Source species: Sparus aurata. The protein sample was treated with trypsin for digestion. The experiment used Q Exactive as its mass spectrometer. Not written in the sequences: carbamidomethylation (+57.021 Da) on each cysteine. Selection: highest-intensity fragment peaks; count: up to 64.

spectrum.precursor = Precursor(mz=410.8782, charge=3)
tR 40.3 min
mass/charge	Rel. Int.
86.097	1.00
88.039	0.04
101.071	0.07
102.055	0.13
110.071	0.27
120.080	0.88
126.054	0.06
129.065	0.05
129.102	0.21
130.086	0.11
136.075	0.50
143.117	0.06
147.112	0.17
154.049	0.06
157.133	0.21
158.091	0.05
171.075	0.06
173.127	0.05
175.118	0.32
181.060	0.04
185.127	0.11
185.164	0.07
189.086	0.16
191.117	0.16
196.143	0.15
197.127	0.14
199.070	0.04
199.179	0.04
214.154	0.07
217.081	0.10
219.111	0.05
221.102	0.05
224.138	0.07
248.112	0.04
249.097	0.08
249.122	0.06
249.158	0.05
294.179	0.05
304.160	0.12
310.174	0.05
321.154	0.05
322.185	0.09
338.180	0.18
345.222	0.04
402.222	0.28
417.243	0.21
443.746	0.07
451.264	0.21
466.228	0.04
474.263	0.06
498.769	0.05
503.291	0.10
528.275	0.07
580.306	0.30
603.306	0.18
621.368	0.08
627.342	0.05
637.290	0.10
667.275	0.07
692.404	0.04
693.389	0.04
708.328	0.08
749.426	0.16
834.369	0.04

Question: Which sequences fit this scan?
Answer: {"SEQHGAGLLYR": 0.99}

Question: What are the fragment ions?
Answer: 86.097 imm(L/I) | 136.075 imm(Y) | 175.118 y1 | 110.071 imm(H) | 451.264 y3 | 338.180 y2 | 749.426 y7 | 189.086 a2 | 102.055 imm(E) | 217.081 b2 | 621.368 y5 | 101.071 imm(Q) | 443.746 y8^2 | 667.275 b7 | 158.091 y1-NH3 | 321.154 y2-NH3 | 692.404 y6 | 199.070 b2-H2O

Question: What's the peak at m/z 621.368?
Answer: The m/z 621.368 peak is y5, meaning the last 5 residues (GLLYR), charge 1+.

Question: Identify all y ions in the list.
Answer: y1, y2, y3, y5, y6, y7 and y8.